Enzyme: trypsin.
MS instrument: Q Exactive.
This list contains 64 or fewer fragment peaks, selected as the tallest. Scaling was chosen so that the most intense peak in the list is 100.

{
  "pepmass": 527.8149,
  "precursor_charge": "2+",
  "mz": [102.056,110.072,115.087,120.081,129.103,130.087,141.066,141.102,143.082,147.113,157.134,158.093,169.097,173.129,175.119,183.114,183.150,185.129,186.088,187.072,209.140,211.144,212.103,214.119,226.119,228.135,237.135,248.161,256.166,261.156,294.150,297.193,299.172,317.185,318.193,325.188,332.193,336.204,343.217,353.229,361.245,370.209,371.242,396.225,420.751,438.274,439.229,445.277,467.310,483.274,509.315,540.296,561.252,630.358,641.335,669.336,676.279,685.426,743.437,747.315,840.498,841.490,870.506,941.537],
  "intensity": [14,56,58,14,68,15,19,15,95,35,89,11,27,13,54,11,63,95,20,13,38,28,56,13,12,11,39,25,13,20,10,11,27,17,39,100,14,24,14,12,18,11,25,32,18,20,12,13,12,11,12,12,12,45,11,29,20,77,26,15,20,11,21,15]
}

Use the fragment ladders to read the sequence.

The precursor ion at m/z 527.8149 carries charge 2+, so its neutral mass is 1053.615 Da.

y series (read from the C-terminus; start 19.018, water plus a proton):
y1 147.113: +128.095 = K
y2 248.161: +101.048 = T
y3 361.245: +113.084 = L/I
y? 685.426: +324.181 = residues left unassigned
y? 870.506: +185.080 = possibly A + N, or G + Q (order not shown)
y? 941.537: +71.031 = A
End of the y ladder to MH+: 113.09 = L/I

b series from the N-terminal end, starting value H+ (1.007):
b2 185.129: +184.122 = possibly A + L/I (order not shown)
b3 256.166: +71.037 = A
b4 370.209: +114.043 = N

These singly charged ions give only part of the sequence: LAAN[gap 324.181]LTK. L stands for leucine or isoleucine, which have the same mass.

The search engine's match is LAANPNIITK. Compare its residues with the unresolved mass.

324.181 = PNI (calculated 324.180)
Its calculated mass is 1053.618 Da, and the precursor gives 1053.615.

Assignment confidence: high, 99%
Fragment ions: 325.19 -> int. PNI; 185.13 -> b2; 157.13 -> a2; 685.43 -> y6; 129.10 -> y1-H2O; 147.11 -> y1; 248.16 -> y2; 870.51 -> y8; 438.27 -> int. PNII; 361.25 -> y3; 130.09 -> y1-NH3; 941.54 -> y9; 343.22 -> y6++; 256.17 -> b3; 439.23 -> int. NPNI; 370.21 -> b4